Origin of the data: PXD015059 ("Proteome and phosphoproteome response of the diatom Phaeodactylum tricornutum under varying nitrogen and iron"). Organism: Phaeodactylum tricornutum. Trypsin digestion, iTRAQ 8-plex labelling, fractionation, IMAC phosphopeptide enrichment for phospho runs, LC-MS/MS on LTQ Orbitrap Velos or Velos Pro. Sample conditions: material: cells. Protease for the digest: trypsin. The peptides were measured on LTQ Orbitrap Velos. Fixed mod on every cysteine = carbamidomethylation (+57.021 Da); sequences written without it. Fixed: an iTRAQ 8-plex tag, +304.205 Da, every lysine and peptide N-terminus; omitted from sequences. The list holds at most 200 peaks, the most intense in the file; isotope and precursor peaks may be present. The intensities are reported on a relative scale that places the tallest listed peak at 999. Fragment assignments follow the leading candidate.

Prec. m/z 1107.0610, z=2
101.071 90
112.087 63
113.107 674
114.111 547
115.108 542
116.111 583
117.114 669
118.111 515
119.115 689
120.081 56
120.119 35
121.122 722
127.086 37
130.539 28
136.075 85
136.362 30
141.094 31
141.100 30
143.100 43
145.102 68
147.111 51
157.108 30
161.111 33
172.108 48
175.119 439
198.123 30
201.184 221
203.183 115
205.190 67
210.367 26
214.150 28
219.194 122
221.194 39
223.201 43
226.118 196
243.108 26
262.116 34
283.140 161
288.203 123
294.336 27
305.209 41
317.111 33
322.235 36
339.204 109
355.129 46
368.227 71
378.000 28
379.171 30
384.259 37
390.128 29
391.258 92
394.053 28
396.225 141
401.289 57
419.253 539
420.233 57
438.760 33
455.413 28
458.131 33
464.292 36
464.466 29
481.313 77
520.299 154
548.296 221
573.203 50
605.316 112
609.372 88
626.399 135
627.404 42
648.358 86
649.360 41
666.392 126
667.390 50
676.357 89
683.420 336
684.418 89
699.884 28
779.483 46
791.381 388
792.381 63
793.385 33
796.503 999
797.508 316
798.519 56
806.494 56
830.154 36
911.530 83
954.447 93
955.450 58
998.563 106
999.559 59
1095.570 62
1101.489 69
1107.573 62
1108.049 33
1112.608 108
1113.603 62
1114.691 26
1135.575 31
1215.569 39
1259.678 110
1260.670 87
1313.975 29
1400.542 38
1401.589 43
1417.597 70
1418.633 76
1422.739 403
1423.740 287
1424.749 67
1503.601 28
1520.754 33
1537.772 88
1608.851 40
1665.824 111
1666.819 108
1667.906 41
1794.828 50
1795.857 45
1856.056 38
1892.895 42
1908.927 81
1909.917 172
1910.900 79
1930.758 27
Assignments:
175.12 → y1
288.20 → y2
401.29 → y3
626.40 → y5
683.42 → y6
796.50 → y7
911.53 → y8
998.56 → y9
1112.61 → y10
1259.68 → y11
1422.74 → y12
1537.77 → y13
1665.82 → y15
419.25 → b1
548.30 → b2
605.32 → b3
676.36 → b4
791.38 → b5
954.45 → b6
1215.57 → b8
157.11 → y1-H2O
384.26 → y3-NH3
609.37 → y5-NH3
666.39 → y6-NH3
779.48 → y7-NH3
1095.57 → y10-NH3
1794.83 → b14-H2O
391.26 → a1
520.30 → a2
648.36 → a4
198.12 → int(PQ-CO)
226.12 → int(PQ)
283.14 → int(GPQ)
317.11 → int(NSD)
339.20 → int(PQI)
396.23 → int(IGPQ)
101.07 → Imm-Q
112.09 → Imm-R-NH3
136.08 → Imm-Y
113.11 → reporter
114.11 → reporter
115.11 → reporter
116.11 → reporter
117.11 → reporter
118.11 → reporter
119.12 → reporter
120.12 → reporter
121.12 → reporter
627.40 → y5 M+1
649.36 → a4 M+1
667.39 → y6-NH3 M+1
684.42 → y6 M+1
792.38 → b5 M+1
793.39 → b5 M+2
797.51 → y7 M+1
955.45 → b6 M+1
999.56 → y9 M+1
1113.60 → y10 M+1
1423.74 → y12 M+1
1424.75 → y12 M+2
1666.82 → y15 M+1
Candidate sequences:
1. NEGADYFNSDIGPQILR - 0.99
Modified residues: only the fixed ones
Formula: C90[13C]7H149N26[15N]O32
Calculated mass: 2212.1067 Da
Error: +0.3 ppm
Share of listed intensity explained: 80%
Bond coverage: 15 of 16
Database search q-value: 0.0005
Protein's organism: Phaeodactylum tricornutum